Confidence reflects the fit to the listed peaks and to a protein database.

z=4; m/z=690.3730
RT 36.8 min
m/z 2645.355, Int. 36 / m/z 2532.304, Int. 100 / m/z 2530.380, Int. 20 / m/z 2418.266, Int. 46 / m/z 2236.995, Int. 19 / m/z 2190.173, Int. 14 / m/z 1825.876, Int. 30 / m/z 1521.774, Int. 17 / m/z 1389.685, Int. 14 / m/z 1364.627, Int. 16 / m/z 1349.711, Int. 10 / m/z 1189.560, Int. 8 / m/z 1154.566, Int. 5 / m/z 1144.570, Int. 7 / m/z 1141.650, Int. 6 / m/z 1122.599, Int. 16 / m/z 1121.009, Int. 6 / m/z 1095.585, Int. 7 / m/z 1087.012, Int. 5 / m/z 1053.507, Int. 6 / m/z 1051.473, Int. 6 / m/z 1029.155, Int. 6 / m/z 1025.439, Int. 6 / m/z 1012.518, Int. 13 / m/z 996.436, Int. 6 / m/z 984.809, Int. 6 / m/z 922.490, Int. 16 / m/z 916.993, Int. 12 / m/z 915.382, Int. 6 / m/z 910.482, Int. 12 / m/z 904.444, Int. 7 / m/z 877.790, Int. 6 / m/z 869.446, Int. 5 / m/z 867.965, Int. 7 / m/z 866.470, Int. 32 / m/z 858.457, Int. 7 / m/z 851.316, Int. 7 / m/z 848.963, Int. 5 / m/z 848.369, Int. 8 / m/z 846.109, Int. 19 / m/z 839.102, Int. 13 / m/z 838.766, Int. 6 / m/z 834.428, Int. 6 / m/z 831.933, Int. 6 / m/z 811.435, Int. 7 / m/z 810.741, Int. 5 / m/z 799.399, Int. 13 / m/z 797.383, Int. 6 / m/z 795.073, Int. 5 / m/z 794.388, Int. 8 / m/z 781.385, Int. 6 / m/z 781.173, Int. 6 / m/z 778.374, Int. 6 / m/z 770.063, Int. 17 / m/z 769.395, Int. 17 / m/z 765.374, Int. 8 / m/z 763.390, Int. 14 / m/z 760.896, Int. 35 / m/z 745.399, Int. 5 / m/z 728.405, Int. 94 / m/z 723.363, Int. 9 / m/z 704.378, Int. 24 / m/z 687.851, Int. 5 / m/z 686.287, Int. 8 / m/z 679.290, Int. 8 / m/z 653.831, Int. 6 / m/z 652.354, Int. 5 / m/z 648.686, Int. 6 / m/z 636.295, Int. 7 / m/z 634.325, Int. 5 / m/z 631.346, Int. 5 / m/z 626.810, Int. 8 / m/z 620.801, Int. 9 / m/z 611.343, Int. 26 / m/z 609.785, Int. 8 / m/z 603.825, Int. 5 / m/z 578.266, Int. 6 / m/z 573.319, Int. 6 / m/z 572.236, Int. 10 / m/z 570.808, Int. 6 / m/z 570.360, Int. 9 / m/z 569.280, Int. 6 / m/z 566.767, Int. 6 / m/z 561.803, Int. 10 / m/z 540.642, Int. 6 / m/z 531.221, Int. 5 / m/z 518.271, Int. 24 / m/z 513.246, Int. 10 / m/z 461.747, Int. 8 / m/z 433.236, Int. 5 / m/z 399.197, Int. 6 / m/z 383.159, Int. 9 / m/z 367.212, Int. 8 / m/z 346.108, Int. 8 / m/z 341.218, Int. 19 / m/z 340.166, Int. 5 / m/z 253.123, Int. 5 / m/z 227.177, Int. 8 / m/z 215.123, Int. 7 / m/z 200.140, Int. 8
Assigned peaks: 2532.304 y26, 728.405 y8, 2418.266 y25, 2645.355 y27, 760.896 y17²⁺, 611.343 y13²⁺, 518.271 y6, 341.218 b3, 769.395 b15²⁺, 922.490 y10, 1122.599 y12, 2190.173 y23, 916.993 y20²⁺, 910.482 b18-NH3²⁺, 561.803 y12²⁺, 1349.711 y15, 227.177 b2, 461.747 y10²⁺, 1144.570 y24-NH3²⁺, 1095.585 y23²⁺, 858.457 y19-H2O²⁺, 781.385 b7-NH3, 433.236 y9²⁺, 631.346 y7
Possible identities: {"ILNLDNDKVNVNGGAVSLGHPLGASGAR": "99%"}
Mods: none | Elemental formula: C117H196N38O39 | Theoretical neutral mass: 2757.4522 Da | Precursor mass error: +3.9 ppm | Intensity explained: 45% | Bond coverage: 14 of 27 | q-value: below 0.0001 | Protein match: acetyl-CoA C-acetyltransferase (SAMN05444388_102140, A0A1M5IL64) | Protein positions: 329-356 | Protein's organism: Flavobacterium johnsoniae | Measured neutral mass: 2757.463 Da

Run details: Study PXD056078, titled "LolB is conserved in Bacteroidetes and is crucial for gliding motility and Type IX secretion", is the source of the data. organism=Flavobacterium johnsoniae. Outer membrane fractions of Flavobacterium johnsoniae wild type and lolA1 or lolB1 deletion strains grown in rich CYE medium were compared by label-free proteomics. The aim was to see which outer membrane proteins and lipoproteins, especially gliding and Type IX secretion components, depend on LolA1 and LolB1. The digesting enzyme was trypsin. Note that the instrument was timsTOF Pro.